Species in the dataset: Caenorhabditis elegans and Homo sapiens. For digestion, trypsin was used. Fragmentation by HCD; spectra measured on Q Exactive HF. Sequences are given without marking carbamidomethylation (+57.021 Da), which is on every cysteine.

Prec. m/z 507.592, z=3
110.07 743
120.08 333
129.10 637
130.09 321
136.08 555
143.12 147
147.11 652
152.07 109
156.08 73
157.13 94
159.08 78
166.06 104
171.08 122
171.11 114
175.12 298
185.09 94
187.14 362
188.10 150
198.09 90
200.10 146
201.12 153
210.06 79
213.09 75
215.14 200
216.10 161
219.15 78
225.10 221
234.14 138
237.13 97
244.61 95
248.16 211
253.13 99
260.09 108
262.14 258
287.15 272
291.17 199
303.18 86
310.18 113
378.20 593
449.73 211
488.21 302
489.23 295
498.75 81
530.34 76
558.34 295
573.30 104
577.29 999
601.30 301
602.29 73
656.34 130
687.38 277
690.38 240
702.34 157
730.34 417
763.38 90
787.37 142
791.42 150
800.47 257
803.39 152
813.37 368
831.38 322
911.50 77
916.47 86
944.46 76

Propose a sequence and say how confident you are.
1. TDRDLETLAQSGSK, confident, 99%

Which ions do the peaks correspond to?
147.11 (y1), 234.14 (y2), 291.17 (y3), 378.20 (y4), 577.29 (y6), 690.38 (y7), 791.42 (y8), 488.21 (b4), 244.61 (b4++), 601.30 (b5), 730.34 (b6), 831.38 (b7), 944.46 (b8), 129.10 (y1-H2O), 130.09 (y1-NH3), 489.23 (y5-NH3), 813.37 (b7-H2O), 573.30 (a5), 702.34 (a6), 803.39 (a7)

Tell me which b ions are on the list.
b4, b5, b6, b7 and b8.